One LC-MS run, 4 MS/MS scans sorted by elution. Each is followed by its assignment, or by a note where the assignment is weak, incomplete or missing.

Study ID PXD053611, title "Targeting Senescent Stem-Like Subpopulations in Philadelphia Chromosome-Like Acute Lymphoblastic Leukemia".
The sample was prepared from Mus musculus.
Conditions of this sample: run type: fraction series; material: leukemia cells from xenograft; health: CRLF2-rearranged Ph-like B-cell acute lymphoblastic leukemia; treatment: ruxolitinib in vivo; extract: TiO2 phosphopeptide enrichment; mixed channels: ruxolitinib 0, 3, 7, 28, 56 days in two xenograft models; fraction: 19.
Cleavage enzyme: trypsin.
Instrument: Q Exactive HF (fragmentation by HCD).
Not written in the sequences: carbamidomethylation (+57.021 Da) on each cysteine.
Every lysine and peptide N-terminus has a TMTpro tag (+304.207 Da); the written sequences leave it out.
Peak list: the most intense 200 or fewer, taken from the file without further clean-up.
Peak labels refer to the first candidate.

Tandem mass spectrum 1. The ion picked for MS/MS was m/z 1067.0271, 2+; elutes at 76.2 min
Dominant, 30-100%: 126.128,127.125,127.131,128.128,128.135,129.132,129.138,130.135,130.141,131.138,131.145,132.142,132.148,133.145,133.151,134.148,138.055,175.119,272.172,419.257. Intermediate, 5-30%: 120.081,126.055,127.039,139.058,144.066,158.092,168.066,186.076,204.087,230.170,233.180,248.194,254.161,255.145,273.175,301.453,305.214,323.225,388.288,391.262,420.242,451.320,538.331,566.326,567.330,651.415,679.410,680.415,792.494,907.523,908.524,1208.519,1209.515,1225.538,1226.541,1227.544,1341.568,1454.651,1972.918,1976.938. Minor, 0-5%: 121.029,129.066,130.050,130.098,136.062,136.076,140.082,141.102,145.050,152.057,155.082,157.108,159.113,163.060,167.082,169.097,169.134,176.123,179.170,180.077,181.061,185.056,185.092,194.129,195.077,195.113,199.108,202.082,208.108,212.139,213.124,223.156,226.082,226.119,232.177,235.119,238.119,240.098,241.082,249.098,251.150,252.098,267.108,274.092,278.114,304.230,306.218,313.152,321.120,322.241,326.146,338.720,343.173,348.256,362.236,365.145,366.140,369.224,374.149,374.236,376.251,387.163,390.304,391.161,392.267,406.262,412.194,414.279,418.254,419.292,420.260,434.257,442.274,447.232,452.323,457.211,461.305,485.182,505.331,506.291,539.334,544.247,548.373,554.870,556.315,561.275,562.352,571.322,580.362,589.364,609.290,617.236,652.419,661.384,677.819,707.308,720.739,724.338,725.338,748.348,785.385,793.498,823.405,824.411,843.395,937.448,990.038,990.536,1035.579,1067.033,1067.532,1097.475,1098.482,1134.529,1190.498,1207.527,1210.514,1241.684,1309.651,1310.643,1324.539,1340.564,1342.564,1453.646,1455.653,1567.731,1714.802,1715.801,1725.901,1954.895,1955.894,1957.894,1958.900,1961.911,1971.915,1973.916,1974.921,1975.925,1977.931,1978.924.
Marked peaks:
- y1, 175.119
- y4, 447.232
- y5, 561.275
- y6, 724.338
- y7, 823.405
- y8, 937.448
- y9, 1097.475
- y10, 1225.538
- y11, 1340.564
- y12, 1453.646
- b1, 419.257
- b2, 566.326
- b3, 679.410
- b4, 792.494
- b5, 907.523
- b6, 1035.579
- b8, 1309.651
- y1-H2O, 157.108
- y1-NH3, 158.092
- y3-NH3, 343.173
- y5-NH3, 544.247
- y6-NH3, 707.308
- y10-H2O, 1207.527
- y10-NH3, 1208.519
- a1, 391.262
- a2, 538.331
- a3, 651.415
- internal YNS, 365.145
- internal CNV, 374.149
- internal NSGQ, 387.163
- imm. F, 120.081
- imm. Y, 136.076
- tag ion, 305.214
- tag reporter, 126.128
- tag reporter, 127.125
- tag reporter, 127.131
- tag reporter, 128.128
- tag reporter, 128.135
- tag reporter, 129.132
- tag reporter, 129.138
- tag reporter, 130.135
- tag reporter, 130.141
- tag reporter, 131.138
- tag reporter, 131.145
- tag reporter, 132.142
- tag reporter, 132.148
- tag reporter, 133.145
- tag reporter, 133.151
- tag reporter, 134.148
- y1 M+1, 176.123
- tag ion M+1, 306.218
- a1 M+1, 392.267
- b1 M+1, 420.260
- a2 M+1, 539.334
- b2 M+1, 567.330
- a3 M+1, 652.419
- b3 M+1, 680.415
- y6 M+1, 725.338
- b4 M+1, 793.498
- y7 M+1, 824.411
- b5 M+1, 908.524
- y9 M+1, 1098.482
- y10-NH3 M+1, 1209.515
- y10-NH3 M+2, 1210.514
- y10 M+1, 1226.541
- y10 M+2, 1227.544
- y11 M+1, 1341.568
- y11 M+2, 1342.564
- y12 M+1, 1454.651
- y12 M+2, 1455.653
Proposed peptide: NFILDQCNVYNSGQR with an M+1 precursor, probable, 85%

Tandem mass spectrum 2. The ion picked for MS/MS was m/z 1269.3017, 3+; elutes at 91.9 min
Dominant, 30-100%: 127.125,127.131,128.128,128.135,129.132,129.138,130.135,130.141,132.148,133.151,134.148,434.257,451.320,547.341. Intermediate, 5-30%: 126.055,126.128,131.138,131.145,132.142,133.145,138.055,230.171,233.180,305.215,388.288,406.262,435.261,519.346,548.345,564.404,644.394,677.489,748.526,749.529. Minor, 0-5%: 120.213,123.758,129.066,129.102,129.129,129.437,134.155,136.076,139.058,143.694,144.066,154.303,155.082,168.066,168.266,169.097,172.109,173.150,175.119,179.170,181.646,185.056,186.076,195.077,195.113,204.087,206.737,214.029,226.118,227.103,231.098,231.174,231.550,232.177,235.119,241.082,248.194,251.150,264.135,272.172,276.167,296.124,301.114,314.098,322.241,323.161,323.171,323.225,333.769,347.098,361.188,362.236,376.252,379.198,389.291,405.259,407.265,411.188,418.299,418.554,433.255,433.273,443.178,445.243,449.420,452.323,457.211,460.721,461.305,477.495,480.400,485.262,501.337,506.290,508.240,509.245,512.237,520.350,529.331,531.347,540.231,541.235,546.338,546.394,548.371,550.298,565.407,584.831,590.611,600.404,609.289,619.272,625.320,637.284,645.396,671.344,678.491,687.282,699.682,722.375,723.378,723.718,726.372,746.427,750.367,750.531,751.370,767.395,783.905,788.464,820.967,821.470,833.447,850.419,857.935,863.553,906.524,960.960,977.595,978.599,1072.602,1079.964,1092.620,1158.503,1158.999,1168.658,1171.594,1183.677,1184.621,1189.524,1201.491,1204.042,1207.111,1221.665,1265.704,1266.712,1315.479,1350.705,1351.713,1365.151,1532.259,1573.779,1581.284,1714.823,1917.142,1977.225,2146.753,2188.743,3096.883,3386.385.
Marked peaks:
- y1, 451.320
- y2, 564.404
- y3, 677.489
- y4, 748.526
- y5, 863.553
- y6, 977.595
- y7, 1092.620
- y8, 1221.665
- y9, 1350.705
- b1, 434.257
- b2, 547.341
- b3, 644.394
- y2-H2O, 546.394
- y22-H3PO4++, 1532.259
- b2-H2O, 529.331
- b11-H3PO4++, 906.524
- a1, 406.262
- a2, 519.346
- internal PP, 195.113
- internal NDA, 301.114
- tag ion, 305.215
- tag reporter, 126.128
- tag reporter, 127.125
- tag reporter, 127.131
- tag reporter, 128.128
- tag reporter, 128.135
- tag reporter, 129.129
- tag reporter, 129.132
- tag reporter, 129.138
- tag reporter, 130.135
- tag reporter, 130.141
- tag reporter, 131.138
- tag reporter, 131.145
- tag reporter, 132.142
- tag reporter, 132.148
- tag reporter, 133.145
- tag reporter, 133.151
- tag reporter, 134.148
- tag reporter, 134.155
- a1 M+1, 407.265
- b1 M+1, 435.261
- y1 M+1, 452.323
- a2 M+1, 520.350
- b2 M+1, 548.345
- y2 M+1, 565.407
- b3 M+1, 645.396
- y3 M+1, 678.491
- y4 M+1, 749.529
- y4 M+2, 750.531
- y6 M+1, 978.599
- y9 M+1, 1351.713
Proposed peptide: ELPPPS(+79.97)EEIKTGEDEDEEDNDALLK with an M+1 precursor, likely, 75% / ELPPPSEEIKT(+79.97)GEDEDEEDNDALLK with an M+1 precursor, unlikely, 25%
These differ only in where the modification sits.

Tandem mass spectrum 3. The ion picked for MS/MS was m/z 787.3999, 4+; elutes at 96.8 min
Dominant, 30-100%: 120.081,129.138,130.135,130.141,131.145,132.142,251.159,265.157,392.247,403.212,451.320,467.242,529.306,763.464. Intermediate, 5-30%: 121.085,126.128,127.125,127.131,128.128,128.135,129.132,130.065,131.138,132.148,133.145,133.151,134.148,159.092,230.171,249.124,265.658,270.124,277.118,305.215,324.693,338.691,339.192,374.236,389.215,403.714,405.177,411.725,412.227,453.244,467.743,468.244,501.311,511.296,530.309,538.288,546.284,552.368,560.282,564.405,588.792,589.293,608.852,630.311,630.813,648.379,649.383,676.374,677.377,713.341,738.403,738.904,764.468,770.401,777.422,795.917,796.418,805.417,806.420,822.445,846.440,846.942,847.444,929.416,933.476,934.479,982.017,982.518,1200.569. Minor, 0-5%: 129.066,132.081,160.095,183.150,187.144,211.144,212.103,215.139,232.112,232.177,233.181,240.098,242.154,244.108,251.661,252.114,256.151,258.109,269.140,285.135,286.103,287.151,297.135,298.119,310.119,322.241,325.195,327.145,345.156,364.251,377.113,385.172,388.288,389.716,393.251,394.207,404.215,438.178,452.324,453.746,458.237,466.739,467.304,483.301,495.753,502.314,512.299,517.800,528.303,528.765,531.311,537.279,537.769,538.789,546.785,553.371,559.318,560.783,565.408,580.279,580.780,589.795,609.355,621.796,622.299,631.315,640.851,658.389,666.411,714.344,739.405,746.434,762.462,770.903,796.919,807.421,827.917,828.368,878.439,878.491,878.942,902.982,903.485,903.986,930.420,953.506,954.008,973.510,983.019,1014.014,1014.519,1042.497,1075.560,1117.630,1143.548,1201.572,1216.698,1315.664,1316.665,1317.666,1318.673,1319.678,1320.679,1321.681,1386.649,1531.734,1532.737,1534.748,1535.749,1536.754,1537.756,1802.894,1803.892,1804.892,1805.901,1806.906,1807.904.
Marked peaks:
- y1, 451.320
- y2, 552.368
- y3, 666.411
- y4, 763.464
- y5, 878.491
- y6++, 517.800
- y8++, 640.851
- y10++, 770.401
- y11++, 827.917
- y12++, 878.439
- y15++, 1014.014
- b1, 392.247
- b2, 529.306
- b2++, 265.157
- b3, 676.374
- b3++, 338.691
- b4, 805.417
- b4++, 403.212
- b5, 933.476
- b5++, 467.242
- b6++, 560.282
- b7++, 588.792
- y4-NH3, 746.434
- y7-CH4SO, 1117.630
- y8-CH4SO, 1216.698
- y8-CH4SO++, 608.852
- y10-CH4SO++, 738.403
- y11-CH4SO++, 795.917
- y12-CH4SO++, 846.440
- y15-CH4SO++, 982.017
- b2-H2O, 511.296
- b2-H2O++, 256.151
- b4-H2O++, 394.207
- b5-H2O++, 458.237
- b7-NH3++, 580.279
- b8-H2O++, 630.311
- a1, 364.251
- a2, 501.311
- a3, 648.379
- a4, 777.422
- internal TL-CO, 187.144
- internal PN, 212.103
- internal TL, 215.139
- internal EQ-H2O, 240.098
- internal WG, 244.108
- internal FE-CO, 249.124
- internal EQ, 258.109
- internal FE, 277.118
- internal HF, 285.135
- internal WGT-H2O, 327.145
- internal WGT, 345.156
- internal TDC, 377.113
- internal FEQ, 405.177
- imm. F, 120.081
- imm. W, 159.092
- tag ion, 305.215
- tag reporter, 126.128
- tag reporter, 127.125
- tag reporter, 127.131
- tag reporter, 128.128
- tag reporter, 128.135
- tag reporter, 129.132
- tag reporter, 129.138
- tag reporter, 130.135
- tag reporter, 130.141
- tag reporter, 131.138
- tag reporter, 131.145
- tag reporter, 132.142
- tag reporter, 132.148
- tag reporter, 133.145
- tag reporter, 133.151
- tag reporter, 134.148
- imm. F M+1, 121.085
- imm. W M+1, 160.095
- b2++ M+1, 265.658
- b3++ M+1, 339.192
- b1 M+1, 393.251
- b4++ M+1, 403.714
- b4++ M+2, 404.215
- y1 M+1, 452.324
- b5++ M+1, 467.743
- b5++ M+2, 468.244
- a2 M+1, 502.314
- b2-H2O M+1, 512.299
- b2 M+1, 530.309
- b2 M+2, 531.311
- y2 M+1, 553.371
- b6++ M+1, 560.783
- b7-NH3++ M+1, 580.780
- b7++ M+1, 589.293
- b7++ M+2, 589.795
- y8-CH4SO++ M+1, 609.355
- b8-H2O++ M+1, 630.813
- b8-H2O++ M+2, 631.315
- a3 M+1, 649.383
- b3 M+1, 677.377
- y10-CH4SO++ M+1, 738.904
- y10-CH4SO++ M+2, 739.405
- y4 M+1, 764.468
- y10++ M+1, 770.903
- y11-CH4SO++ M+1, 796.418
- y11-CH4SO++ M+2, 796.919
- b4 M+1, 806.420
- b4 M+2, 807.421
- y12-CH4SO++ M+1, 846.942
- y12-CH4SO++ M+2, 847.444
- y12++ M+1, 878.942
- b5 M+1, 934.479
- y15-CH4SO++ M+1, 982.518
- y15-CH4SO++ M+2, 983.019
- y15++ M+1, 1014.519
Proposed peptide: SHFEQWGTLTDCVVM(+15.99)RDPNTK with an M+1 precursor, confident, 99%

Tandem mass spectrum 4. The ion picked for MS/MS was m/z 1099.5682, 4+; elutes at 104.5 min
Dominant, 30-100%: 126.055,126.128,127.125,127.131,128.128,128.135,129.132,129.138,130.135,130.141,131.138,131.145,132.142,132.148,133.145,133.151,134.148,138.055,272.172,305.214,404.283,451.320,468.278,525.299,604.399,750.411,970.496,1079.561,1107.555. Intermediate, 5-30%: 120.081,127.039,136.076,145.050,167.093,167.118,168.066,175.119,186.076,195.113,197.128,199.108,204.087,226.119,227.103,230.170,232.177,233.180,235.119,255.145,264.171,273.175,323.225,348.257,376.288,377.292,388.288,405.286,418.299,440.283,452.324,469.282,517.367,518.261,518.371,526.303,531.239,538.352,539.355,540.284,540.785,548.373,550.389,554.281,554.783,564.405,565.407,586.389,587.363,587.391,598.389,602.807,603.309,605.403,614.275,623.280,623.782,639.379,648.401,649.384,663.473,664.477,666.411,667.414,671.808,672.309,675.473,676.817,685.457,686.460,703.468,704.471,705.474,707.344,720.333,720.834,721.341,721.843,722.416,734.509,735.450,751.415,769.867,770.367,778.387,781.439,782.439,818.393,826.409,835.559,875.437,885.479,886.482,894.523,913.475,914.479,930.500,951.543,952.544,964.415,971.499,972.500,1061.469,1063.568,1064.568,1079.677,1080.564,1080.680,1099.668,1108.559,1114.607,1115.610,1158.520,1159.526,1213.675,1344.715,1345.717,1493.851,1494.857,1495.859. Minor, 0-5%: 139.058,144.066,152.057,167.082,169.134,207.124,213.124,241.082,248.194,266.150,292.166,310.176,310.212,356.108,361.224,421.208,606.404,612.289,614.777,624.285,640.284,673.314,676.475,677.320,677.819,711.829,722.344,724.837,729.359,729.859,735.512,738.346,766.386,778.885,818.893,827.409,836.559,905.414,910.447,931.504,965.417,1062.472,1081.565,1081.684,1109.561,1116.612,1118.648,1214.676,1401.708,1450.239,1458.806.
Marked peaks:
- y1, 451.320
- y2, 538.352
- y3, 666.411
- y4, 781.439
- y5, 894.523
- y6, 951.543
- y7, 1114.607
- y8, 1213.675
- b1, 468.278
- b2, 525.299
- b4, 750.411
- b5, 913.475
- b6, 970.496
- b7, 1107.555
- b7++, 554.281
- b8++, 602.807
- y3-H2O, 648.401
- y3-NH3, 649.384
- a1, 440.283
- a4, 722.416
- a5, 885.479
- a7, 1079.561
- internal PPP, 292.166
- internal PVL, 310.212
- imm. Y, 136.076
- tag ion, 305.214
- tag reporter, 126.128
- tag reporter, 127.125
- tag reporter, 127.131
- tag reporter, 128.128
- tag reporter, 128.135
- tag reporter, 129.132
- tag reporter, 129.138
- tag reporter, 130.135
- tag reporter, 130.141
- tag reporter, 131.138
- tag reporter, 131.145
- tag reporter, 132.142
- tag reporter, 132.148
- tag reporter, 133.145
- tag reporter, 133.151
- tag reporter, 134.148
- y1 M+1, 452.324
- b1 M+1, 469.282
- b2 M+1, 526.303
- y2 M+1, 539.355
- b7++ M+1, 554.783
- b8++ M+1, 603.309
- y3 M+1, 667.414
- b4 M+1, 751.415
- y4 M+1, 782.439
- a5 M+1, 886.482
- b5 M+1, 914.479
- y6 M+1, 952.544
- b6 M+1, 971.499
- b6 M+2, 972.500
- a7 M+1, 1080.564
- a7 M+2, 1081.565
- b7 M+1, 1108.559
- b7 M+2, 1109.561
- y7 M+1, 1115.610
- y7 M+2, 1116.612
- y8 M+1, 1214.676
Proposed peptide: YGPQYGHPPPPPPPPDYGPHADSPVLM(+15.99)VYGLDQSK, unlikely, 10% / YGPQYGHPP(+15.99)PPPPPPDYGPHADSPVLMVYGLDQSK, unlikely, 10% / YGPQYGHPPP(+15.99)PPPPPDYGPHADSPVLMVYGLDQSK, unlikely, 10% / YGPQYGHPPPP(+15.99)PPPPDYGPHADSPVLMVYGLDQSK, unlikely, 10%
These differ only in where the modification sits.